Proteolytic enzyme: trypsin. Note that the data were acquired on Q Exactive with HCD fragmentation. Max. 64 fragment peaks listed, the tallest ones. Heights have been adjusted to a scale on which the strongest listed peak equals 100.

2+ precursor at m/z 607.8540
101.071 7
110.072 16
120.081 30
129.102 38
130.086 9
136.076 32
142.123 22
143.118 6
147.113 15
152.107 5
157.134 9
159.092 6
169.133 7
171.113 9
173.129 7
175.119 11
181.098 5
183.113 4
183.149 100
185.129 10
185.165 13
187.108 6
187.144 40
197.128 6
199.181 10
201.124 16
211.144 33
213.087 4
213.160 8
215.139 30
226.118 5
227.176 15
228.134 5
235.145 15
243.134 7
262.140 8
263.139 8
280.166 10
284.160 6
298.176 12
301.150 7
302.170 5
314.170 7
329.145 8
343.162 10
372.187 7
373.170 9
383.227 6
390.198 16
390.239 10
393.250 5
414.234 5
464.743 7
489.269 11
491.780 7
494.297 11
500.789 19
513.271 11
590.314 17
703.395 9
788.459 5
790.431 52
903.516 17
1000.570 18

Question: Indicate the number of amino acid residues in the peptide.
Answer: 11 residues long.

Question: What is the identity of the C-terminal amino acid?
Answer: Lysine, written K.

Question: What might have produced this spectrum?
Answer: ITPLSLTVQDK
Estimated probability: 99%

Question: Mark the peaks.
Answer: 147.113 y1 +K, 262.140 y2 +D, 390.198 y3 +Q, 489.269 y4 +V, 590.314 y5 +T, 703.395 y6 +L, 790.431 y7 +S, 903.516 y8 +L, 1000.570 y9 +P, 500.789 y9^2+, 215.139 b2 +IT, 129.102 y1-H2O, 130.086 y1-NH3, 372.187 y3-H2O, 373.170 y3-NH3, 491.780 y9-H2O^2+, 197.128 b2-H2O, 494.297 b5-H2O, 187.144 a2, 280.166 internal-PLS-H2O, 284.160 internal-SLT-H2O, 298.176 internal-PLS, 302.170 internal-SLT, 343.162 internal-VQD, 101.071 imm. Q

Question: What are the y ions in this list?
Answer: y1, y2, y3, y4, y5, y6, y7, y8 and y9.

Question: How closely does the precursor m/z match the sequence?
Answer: The error is +1.4 ppm, given a calculated m/z of 607.8532.

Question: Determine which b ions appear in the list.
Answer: b2.

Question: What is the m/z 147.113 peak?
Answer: m/z 147.113 is labelled y1, which refers to the last residue (K), charge 1+.